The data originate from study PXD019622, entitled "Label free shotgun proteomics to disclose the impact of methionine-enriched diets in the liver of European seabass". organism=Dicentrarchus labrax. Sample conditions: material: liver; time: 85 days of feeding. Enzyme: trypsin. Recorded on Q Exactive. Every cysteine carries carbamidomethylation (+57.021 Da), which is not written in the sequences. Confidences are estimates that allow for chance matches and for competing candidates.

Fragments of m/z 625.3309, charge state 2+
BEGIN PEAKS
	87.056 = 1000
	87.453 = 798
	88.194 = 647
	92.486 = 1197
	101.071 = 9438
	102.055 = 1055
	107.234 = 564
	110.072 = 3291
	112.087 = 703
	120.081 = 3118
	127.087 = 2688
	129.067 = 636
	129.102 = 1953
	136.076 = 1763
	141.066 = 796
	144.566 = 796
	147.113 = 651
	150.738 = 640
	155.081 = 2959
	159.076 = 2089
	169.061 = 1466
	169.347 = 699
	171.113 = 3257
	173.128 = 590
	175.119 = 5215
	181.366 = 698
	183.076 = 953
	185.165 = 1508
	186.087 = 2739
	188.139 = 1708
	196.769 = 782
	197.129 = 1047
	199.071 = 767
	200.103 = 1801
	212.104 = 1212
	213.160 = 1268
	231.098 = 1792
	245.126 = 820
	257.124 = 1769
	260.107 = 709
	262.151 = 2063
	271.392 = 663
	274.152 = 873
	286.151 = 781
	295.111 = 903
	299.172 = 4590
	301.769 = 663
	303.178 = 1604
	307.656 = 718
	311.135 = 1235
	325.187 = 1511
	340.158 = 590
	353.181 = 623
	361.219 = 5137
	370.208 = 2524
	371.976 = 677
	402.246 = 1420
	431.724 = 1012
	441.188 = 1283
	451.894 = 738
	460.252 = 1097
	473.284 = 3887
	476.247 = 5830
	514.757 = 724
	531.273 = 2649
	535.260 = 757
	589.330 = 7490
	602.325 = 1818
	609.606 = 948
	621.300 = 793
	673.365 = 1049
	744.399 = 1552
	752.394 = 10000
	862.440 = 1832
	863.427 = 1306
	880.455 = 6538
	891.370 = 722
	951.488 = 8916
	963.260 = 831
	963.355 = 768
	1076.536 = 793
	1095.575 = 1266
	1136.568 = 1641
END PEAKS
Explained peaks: {"175.119": "y1 +R", "262.151": "y2 +S", "361.219": "y3 +V", "476.247": "y4 +D", "589.330": "y5 +L", "752.394": "y6 +Y", "880.455": "y7 +Q", "951.488": "y8 +A", "1136.568": "y10 +GQ", "171.113": "b2 +LG", "299.172": "b3 +Q", "370.208": "b4 +A", "245.126": "y2-NH3", "862.440": "y7-H2O", "863.427": "y7-NH3", "431.724": "y7-H2O++", "531.273": "y9-H2O++", "353.181": "b4-NH3", "186.087": "int(GQ)", "200.103": "int(QA)", "257.124": "int(GQA)", "101.071": "imm. Q", "112.087": "imm. R-NH3", "136.076": "imm. Y"}
Candidate peptides:
#1 LGQAQYLDVSR: 99%
Calculated mass: 1248.6463 Da
Share of listed intensity explained: 56%
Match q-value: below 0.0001
Protein match: Platelet-activating factor acetylhydrolase IB subunit alpha2 (pafah1b2, A0A8C4IKW2)
Taxon: Dicentrarchus labrax
Stretches of unproven order: none